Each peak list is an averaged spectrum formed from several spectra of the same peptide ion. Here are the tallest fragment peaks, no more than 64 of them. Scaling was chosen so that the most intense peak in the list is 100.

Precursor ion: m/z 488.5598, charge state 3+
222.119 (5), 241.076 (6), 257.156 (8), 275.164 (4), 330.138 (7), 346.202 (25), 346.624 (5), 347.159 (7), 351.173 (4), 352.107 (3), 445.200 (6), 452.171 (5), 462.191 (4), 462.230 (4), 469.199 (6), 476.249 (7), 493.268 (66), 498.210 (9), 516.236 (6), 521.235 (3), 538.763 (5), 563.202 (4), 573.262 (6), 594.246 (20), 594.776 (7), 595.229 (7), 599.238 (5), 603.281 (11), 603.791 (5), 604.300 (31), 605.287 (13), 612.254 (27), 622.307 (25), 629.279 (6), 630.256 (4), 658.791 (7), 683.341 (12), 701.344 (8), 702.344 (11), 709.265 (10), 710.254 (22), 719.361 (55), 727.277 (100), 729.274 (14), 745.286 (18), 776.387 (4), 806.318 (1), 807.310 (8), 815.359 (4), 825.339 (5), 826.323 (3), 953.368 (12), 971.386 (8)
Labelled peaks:
m/z 275.164: y2 +QK
m/z 346.202: y3 +A
m/z 493.268: y4 +F
m/z 622.307: y5 +E
m/z 719.361: y6 +P
m/z 538.763: y9 2+ +KND
m/z 603.281: y10 2+ +E
m/z 630.256: b5
m/z 745.286: b6 +D
m/z 971.386: b8 +PE
m/z 257.156: y2-H2O
m/z 604.300: y5-H2O
m/z 605.287: y5-NH3
m/z 701.344: y6-H2O
m/z 351.173: y6-H2O 2+
m/z 594.776: y10-NH3 2+
m/z 658.791: y11-H2O 2+
m/z 241.076: b2-H2O
m/z 498.210: b4-H2O
m/z 612.254: b5-H2O
m/z 727.277: b6-H2O
m/z 953.368: b8-H2O
m/z 347.159: internal FAQ
m/z 445.200: internal PEFA
m/z 573.262: internal PEFAQ
m/z 603.791: y10 2+ isotope
Suggested sequence: EEEKNDPEFAQK (99%)
Modifications: none
Chemical formula: C62H94N16O25
Calculated monoisotopic mass: 1462.6576 Da
Intensity explained: 71%
Residues the ladder does not order: K4-N5, Q11-K12

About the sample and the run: Material from Zea mays was analysed. The experiment used CID for fragmentation.